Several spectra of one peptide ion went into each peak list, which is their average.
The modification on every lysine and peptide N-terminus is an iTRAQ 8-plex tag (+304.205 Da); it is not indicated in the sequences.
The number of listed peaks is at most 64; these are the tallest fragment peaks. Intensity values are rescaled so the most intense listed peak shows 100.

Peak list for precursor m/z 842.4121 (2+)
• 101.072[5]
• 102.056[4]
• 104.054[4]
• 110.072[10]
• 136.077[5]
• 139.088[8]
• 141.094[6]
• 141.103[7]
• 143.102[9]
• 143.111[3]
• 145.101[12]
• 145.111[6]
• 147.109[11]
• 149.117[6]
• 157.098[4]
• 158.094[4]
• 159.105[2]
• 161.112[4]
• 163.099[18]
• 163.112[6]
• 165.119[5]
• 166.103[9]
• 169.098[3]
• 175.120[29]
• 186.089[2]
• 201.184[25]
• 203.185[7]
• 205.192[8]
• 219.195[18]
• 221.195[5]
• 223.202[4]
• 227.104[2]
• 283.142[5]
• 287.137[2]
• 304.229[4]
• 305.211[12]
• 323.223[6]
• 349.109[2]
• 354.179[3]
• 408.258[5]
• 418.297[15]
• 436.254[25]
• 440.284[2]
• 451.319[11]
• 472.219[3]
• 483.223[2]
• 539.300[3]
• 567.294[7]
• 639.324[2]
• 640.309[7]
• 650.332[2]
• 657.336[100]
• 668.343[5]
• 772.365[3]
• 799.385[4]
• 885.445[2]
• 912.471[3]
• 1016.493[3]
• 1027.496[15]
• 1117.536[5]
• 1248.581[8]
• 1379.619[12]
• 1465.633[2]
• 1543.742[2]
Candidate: MMTMLDPANAER (99%)
Modified residues: only the fixed ones
Bonds covered: 7 of 11
Species: Escherichia coli
Order not shown by the fragments: P7-E11
Peak annotations: 102.056 imm(E), 104.054 imm(M), 141.103 PA-CO internal, 158.094 y1-NH3, 169.098 PA internal, 175.120 y1, 186.089 AN internal, 283.142 PAN internal, 287.137 y2-NH3, 305.211 intact tag, 354.179 PANA internal, 408.258 a1, 436.254 b1, 472.219 y4-NH3, 483.223 PANAE internal, 539.300 a2, 567.294 b2, 639.324 y6-H2O, 640.309 y6-NH3, 650.332 b3-H2O, 657.336 y6, 668.343 b3, 772.365 y7, 799.385 b4, 885.445 y8, 912.471 b5, 1016.493 y9, 1027.496 b6, 1117.536 y10, 1248.581 y11

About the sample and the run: The analysed material came from Escherichia coli. Fragmentation method: HCD.